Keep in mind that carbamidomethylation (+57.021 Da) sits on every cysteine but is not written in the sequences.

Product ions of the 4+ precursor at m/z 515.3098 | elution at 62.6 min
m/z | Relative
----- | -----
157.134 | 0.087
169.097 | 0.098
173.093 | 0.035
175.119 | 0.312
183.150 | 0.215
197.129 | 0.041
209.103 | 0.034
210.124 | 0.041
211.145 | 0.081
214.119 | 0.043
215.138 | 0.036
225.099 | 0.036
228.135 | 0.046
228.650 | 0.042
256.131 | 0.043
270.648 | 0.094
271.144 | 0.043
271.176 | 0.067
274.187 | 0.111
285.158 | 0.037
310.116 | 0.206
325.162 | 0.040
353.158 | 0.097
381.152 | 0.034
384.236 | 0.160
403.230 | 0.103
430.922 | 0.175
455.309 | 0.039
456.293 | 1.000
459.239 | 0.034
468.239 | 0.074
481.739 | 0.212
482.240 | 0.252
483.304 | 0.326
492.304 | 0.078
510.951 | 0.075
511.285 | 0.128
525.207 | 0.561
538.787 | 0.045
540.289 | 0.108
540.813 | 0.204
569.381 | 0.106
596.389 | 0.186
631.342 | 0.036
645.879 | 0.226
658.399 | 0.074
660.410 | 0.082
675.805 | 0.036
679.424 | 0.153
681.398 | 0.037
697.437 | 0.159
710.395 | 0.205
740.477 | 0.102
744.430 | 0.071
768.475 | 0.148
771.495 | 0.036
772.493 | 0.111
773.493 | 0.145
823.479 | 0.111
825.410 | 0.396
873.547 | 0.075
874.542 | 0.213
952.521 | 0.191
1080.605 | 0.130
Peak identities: 175.119: y1+ +R, 274.187: y2+ +V, 403.230: y3+ +E, 540.289: y4+ +H, 270.648: y4++, 710.395: y6+ +GL, 823.479: y7+ +L, 952.521: y8+ +E, 540.813: y9++ +K, 645.879: y11++ +PI, 430.922: y11+++, 681.398: y12++ +A, 384.236: b3+ +RQV, 483.304: b4+ +V, 596.389: b5+ +L, 697.437: b6+ +T, 768.475: b7+ +A, 679.424: b6-H2O+, 455.309: a4+, 740.477: a7+
What it could be:
#1 RQVVLTAPIKELGLHEVR (prob. 99%)
Mods: none
Calculated mass: 2057.2109 Da
Backbone bonds with an ion: 13 of 17
From protein: Large ribosomal subunit protein bL9 (rplI, A1B0F6)
Residues: 112-129
Species: Paracoccus denitrificans
Observed mass: 2057.210 Da
Stretches of unproven order: R1-V3, P8-I9, G13-L14
Probable co-eluting peptide: AAAAIDILDR, charge 2, m/z 514.79; its peaks: 214.119: b3+, 285.158: b4+, 631.342: y5+, 744.430: y6+

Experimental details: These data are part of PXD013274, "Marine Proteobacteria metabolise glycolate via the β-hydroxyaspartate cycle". The material is from Paracoccus denitrificans PD1222. Protein digestion was performed with trypsin. Mass spectrometer used: Q Exactive.